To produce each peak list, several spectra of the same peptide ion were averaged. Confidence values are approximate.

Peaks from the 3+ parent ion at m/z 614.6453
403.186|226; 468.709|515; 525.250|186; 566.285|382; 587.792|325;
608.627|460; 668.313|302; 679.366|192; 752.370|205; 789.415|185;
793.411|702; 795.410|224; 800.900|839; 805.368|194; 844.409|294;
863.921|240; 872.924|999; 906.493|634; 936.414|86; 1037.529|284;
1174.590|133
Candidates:
  PGSPSLEHMINIYVER (0.99)
Modifications: none
Elemental formula: C81H128N22O25S
Calculated mass: 1840.9142 Da
Backbone bonds with an ion: 10 of 15
Stretches of unproven order: S5-E7, Y13-R16
Fragment annotation:
ion	m/z
y4	566.285
y5	679.366
y6	793.411
y7	906.493
y8	1037.529
y9	1174.590
y9²⁺	587.792
y12²⁺	752.370
y13²⁺	800.900
y14²⁺	844.409
y15²⁺	872.924
b7	668.313
b8	805.368
b8²⁺	403.186
b9	936.414
b9²⁺	468.709
b10²⁺	525.250
y15-H2O²⁺	863.921
precursor-H2O³⁺	608.627

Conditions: The sample material stems from Zea mays. Fragmentation | CID.